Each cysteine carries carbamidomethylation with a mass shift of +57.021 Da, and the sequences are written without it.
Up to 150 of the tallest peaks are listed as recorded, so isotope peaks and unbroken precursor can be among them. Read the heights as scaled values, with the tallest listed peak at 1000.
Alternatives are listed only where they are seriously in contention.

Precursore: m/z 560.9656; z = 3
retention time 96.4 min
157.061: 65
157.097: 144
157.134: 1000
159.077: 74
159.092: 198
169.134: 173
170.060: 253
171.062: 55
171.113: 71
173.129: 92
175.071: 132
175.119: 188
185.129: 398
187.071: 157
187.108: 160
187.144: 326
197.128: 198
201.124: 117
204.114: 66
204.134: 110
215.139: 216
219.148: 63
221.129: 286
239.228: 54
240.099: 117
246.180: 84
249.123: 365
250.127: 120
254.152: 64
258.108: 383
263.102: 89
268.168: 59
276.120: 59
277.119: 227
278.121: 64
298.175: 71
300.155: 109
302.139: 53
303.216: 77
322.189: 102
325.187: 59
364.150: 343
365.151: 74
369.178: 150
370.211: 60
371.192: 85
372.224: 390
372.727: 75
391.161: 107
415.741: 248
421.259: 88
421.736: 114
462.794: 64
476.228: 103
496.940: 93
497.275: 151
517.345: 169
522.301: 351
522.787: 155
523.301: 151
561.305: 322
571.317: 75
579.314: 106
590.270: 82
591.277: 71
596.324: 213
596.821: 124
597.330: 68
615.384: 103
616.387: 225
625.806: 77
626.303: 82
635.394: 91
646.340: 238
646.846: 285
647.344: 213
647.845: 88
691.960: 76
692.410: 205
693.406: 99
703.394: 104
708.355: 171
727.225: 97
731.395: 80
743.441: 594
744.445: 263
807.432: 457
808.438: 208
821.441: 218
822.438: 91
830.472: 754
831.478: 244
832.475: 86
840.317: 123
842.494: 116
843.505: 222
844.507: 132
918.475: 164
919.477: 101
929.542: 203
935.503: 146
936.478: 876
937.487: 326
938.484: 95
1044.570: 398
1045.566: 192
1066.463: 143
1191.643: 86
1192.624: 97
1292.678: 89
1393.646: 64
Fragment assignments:
* 157.061 = b2-H2O
* 175.071 = b2
* 175.119 = y1
* 258.108 = b3-H2O
* 276.120 = b3
* 303.216 = y2
* 364.150 = int TFD
* 365.151 = int TFD M+1
* 371.192 = b4-H2O
* 372.224 = y6(2+)
* 372.727 = y6(2+) M+1
* 415.741 = y7(2+)
* 517.345 = y4
* 522.787 = y9(2+)
* 596.324 = y10(2+)
* 596.821 = y10(2+) M+1
* 646.846 = y11(2+)
* 647.344 = y11(2+) M+1
* 647.845 = y11(2+) M+2
* 703.394 = y12(2+)
* 743.441 = y6
* 744.445 = y6 M+1
* 830.472 = y7
* 831.478 = y7 M+1
* 832.475 = y7 M+2
* 929.542 = y8
* 1044.570 = y9
* 1045.566 = y9 M+1
* 1191.643 = y10
* 1292.678 = y11
Best match: SSTLTFDVSPETLKR (very strong)
PTMs: none | Precursor mass error: +1.2 ppm | Cleavages seen: 11 of 14 | From protein: Riboflavin synthase (ribE, O67604) | Position in protein: 53-67 | Neutral mass: 1679.875 Da | Order taken from the database: P10-E11, T12-L13

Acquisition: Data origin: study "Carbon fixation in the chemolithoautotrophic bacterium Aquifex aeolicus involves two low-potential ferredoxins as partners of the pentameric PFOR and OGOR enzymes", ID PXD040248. The sample under study is from Aquifex aeolicus. The sample: strain: VF5; material: cells; medium: SME mineral medium with H2/CO2 and thiosulfate; time: late exponential phase; extract: soluble fraction. Proteolysis was carried out with trypsin. The mass spectrometer used was Q Exactive, with HCD as the fragmentation method.